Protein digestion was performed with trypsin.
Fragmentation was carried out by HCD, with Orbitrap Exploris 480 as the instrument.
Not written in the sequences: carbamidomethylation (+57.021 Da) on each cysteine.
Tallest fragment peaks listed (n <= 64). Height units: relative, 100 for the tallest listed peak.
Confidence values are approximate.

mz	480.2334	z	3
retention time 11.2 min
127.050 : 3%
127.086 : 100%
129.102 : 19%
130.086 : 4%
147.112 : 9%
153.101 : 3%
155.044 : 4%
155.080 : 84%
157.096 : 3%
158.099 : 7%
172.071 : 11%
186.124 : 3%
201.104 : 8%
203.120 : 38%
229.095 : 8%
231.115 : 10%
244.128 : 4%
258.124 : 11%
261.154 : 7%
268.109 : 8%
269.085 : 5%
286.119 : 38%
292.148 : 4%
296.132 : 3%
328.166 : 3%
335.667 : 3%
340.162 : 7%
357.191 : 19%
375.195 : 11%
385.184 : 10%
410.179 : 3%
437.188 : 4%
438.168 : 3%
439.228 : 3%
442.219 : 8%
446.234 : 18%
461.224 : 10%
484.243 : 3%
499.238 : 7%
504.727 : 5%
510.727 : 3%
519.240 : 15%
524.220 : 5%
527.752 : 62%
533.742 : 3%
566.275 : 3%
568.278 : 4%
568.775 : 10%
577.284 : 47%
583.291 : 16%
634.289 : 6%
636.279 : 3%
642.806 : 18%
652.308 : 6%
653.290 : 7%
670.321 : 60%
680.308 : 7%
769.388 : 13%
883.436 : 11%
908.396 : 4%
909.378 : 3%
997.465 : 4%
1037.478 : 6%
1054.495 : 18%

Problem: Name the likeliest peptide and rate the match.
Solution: GPMVGNNVSHANNK
How sure: confident
Other candidates: -

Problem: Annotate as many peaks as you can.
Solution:
147.112: y1+
261.154: y2+
375.195: y3+
446.234: y4+
583.291: y5+
292.148: y5++
670.321: y6+
335.667: y6++
769.388: y7+
883.436: y8+
442.219: y8++
997.465: y9+
499.238: y9++
1054.495: y10+
527.752: y10++
577.284: y11++
642.806: y12++
461.224: y13+++
155.080: b2+
286.119: b3+
385.184: b4+
129.102: y1-H2O+
130.086: y1-NH3+
244.128: y2-NH3+
652.308: y6-H2O+
653.290: y6-NH3+
1037.478: y10-NH3+
519.240: y10-NH3++
568.278: y11-H2O++
568.775: y11-NH3++
634.289: y12-NH3++
268.109: b3-H2O+
127.086: a2+
258.124: a3+
357.191: a4+
157.096: internal VG
172.071: internal GN
203.120: internal MV-CO
231.115: internal MV
296.132: internal SHA
328.166: internal PMV
437.188: internal HANN